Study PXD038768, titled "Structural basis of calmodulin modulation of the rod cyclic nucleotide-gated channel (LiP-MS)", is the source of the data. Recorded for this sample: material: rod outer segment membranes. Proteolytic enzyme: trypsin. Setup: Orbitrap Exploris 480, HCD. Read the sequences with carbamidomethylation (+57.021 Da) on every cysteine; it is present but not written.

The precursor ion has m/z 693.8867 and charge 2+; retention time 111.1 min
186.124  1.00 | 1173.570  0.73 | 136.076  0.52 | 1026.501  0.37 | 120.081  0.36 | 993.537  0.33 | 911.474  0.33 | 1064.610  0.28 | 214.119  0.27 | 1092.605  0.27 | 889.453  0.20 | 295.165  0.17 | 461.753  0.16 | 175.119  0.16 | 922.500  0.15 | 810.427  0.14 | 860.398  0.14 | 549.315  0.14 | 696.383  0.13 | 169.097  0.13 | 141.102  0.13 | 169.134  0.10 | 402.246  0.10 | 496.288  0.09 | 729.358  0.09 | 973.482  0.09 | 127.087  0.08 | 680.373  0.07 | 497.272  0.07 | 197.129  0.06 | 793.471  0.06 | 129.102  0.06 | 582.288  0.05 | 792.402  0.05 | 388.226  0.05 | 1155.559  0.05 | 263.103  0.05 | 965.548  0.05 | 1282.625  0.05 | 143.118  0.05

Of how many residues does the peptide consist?
It contains 12 residues.

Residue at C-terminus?
L/I, that is, leucine or isoleucine.

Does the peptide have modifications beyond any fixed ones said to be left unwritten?
No.

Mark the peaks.
136.076 (imm(Y)), 295.165 (y2), 388.226 (b7-H2O++), 461.753 (b8++), 496.288 (b4), 497.272 (b9++), 680.373 (b6), 922.500 (b8), 965.548 (a9), 993.537 (b9), 1064.610 (a10), 1092.605 (b10)

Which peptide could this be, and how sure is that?
- REPLPSLEAVYL, 99%

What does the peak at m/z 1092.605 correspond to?
m/z 1092.605 is b10: the first 10 residues (REPLPSLEAV), charge 1+.

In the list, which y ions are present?
y2.

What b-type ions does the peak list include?
b4, b6, b8, b9 and b10.